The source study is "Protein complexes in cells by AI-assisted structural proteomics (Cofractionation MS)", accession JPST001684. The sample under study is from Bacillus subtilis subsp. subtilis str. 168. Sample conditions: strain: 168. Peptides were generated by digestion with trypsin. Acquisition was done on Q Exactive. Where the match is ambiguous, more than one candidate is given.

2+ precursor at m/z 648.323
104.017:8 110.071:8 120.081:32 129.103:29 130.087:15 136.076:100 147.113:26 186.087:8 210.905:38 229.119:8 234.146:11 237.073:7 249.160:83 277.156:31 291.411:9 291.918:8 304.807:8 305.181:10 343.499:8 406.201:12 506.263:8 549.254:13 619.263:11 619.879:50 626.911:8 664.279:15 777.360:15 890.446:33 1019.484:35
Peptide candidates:
1. IYELLDEDASK	99%
Calculated mass: 1294.6293 Da; Explained intensity: 67%; Bond coverage: 8 of 10; Observed mass: 1294.631 Da
Ions assigned:
* 147.113 = y1
* 234.146 = y2
* 305.181 = y3
* 549.254 = y5
* 664.279 = y6
* 777.360 = y7
* 890.446 = y8
* 1019.484 = y9
* 277.156 = b2
* 406.201 = b3
* 129.103 = y1-H2O
* 130.087 = y1-NH3
* 249.160 = a2
* 229.119 = internal-LD
* 136.076 = imm Y